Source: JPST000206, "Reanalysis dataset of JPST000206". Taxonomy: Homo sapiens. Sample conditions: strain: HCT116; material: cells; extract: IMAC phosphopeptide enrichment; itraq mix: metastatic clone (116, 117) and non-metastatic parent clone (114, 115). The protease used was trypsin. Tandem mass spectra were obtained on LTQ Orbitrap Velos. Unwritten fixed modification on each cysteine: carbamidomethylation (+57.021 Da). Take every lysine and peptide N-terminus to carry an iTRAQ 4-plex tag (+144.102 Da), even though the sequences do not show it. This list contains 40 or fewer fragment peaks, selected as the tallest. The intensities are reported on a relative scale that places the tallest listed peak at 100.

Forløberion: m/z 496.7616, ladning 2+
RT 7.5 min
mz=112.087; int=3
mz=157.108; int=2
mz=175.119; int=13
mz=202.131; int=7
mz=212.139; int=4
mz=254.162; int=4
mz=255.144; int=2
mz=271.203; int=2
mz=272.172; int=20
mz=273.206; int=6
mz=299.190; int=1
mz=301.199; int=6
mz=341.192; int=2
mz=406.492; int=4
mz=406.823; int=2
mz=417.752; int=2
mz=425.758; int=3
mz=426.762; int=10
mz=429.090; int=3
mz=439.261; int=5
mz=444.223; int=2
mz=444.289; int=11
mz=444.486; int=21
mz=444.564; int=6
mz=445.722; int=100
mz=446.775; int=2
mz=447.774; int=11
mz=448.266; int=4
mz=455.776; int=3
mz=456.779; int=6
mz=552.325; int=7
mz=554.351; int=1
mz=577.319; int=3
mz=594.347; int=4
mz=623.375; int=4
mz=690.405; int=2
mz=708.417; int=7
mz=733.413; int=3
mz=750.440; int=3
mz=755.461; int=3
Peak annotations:
mz,ion
175.12,y1 +R
272.17,y2 +P
202.13,b1 +G
301.20,b2 +V
554.35,b4 +PR
157.11,y1-H2O
254.16,y2-H2O
255.14,y2-NH3
341.19,y3-H3PO4
594.35,y5-H3PO4
623.38,b5-H3PO4
273.21,a2
447.77,precursor-H3PO4 2+
112.09,imm(R-NH3)
Call: GVPRS[+79.9663]PR [near certain]
Formula: C36[13C]3H70N14[15N]O13P
Theoretical neutral mass: 991.5086 Da
Explained intensity: 28%
Backbone bonds with an ion: 5 of 6
Protein's organism: Homo sapiens
Measured neutral mass: 991.509 Da
Order not shown by the fragments: P3-R4